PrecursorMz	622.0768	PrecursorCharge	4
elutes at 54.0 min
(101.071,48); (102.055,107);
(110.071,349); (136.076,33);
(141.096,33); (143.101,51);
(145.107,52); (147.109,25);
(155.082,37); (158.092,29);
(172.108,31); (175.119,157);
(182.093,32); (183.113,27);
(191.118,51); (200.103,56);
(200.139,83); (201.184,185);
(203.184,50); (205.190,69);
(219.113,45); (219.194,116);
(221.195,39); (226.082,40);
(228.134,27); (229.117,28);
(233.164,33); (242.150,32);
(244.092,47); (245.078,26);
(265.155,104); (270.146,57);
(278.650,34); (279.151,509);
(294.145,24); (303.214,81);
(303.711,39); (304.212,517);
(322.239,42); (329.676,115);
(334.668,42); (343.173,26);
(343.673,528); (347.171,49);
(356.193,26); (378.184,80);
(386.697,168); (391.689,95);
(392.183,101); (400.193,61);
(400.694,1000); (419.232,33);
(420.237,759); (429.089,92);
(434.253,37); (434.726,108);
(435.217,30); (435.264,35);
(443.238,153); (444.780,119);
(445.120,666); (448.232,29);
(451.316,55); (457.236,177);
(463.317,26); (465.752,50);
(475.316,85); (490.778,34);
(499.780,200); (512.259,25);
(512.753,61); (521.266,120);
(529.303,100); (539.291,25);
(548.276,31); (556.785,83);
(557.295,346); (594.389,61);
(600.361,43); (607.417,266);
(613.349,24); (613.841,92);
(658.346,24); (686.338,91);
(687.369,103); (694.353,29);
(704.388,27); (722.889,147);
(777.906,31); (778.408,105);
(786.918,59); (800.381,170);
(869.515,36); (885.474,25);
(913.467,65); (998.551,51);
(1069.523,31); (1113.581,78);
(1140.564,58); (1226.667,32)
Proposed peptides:
- (itraq8)-DHENIQAFLDEFDK(itraq8)R, probability 99%
Modifications: an iTRAQ 8-plex tag on the N-terminus and an iTRAQ 8-plex tag on K14; Monoisotopic mass: 2484.2859 Da; Share of listed intensity explained: 70%; Backbone bonds with an ion: 13 of 14; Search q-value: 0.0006; Observed mass: 2484.278 Da
Peak annotations: 175.119 -> y_1 | 607.417 -> y_2 | 304.212 -> y_2++ | 869.515 -> y_4 | 435.264 -> y_4++ | 998.551 -> y_5 | 499.780 -> y_5++ | 1113.581 -> y_6 | 1226.667 -> y_7 | 613.841 -> y_7++ | 687.369 -> y_8++ | 722.889 -> y_9++ | 786.918 -> y_10++ | 420.237 -> b_1 | 557.295 -> b_2 | 279.151 -> b_2++ | 686.338 -> b_3 | 343.673 -> b_3++ | 800.381 -> b_4 | 400.694 -> b_4++ | 913.467 -> b_5 | 457.236 -> b_5++ | 521.266 -> b_6++ | 556.785 -> b_7++ | 158.092 -> y_1-NH3 | 490.778 -> y_5-H2O++ | 777.906 -> y_10-H2O++ | 778.408 -> y_10-NH3++ | 539.291 -> b_2-H2O | 270.146 -> b_2-H2O++ | 334.668 -> b_3-H2O++ | 391.689 -> b_4-H2O++ | 392.183 -> b_4-NH3++ | 448.232 -> b_5-H2O++ | 512.259 -> b_6-H2O++ | 512.753 -> b_6-NH3++ | 548.276 -> b_7-NH3++ | 529.303 -> a_2 | 658.346 -> a_3 | 885.474 -> a_5 | 172.108 -> QA-CO internal | 191.118 -> AF-CO internal | 200.103 -> QA internal | 200.139 -> NI-CO internal | 219.113 -> AF internal | 226.082 -> EN-H2O internal | 228.134 -> NI internal | 229.117 -> LD internal | 242.150 -> IQ internal | 244.092 -> EN internal | 245.078 -> DE internal | 347.171 -> QAF internal | 356.193 -> NIQ internal | 101.071 -> Q immonium | 102.055 -> E immonium | 110.071 -> H immonium

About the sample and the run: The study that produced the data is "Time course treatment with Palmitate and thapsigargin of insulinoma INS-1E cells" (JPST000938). The sample comes from Rattus rattus. Sample conditions: material: INS-1E insulinoma cells; strain: INS-1E. The sample was digested using trypsin. Instrument and fragmentation method: LTQ Orbitrap Velos, HCD.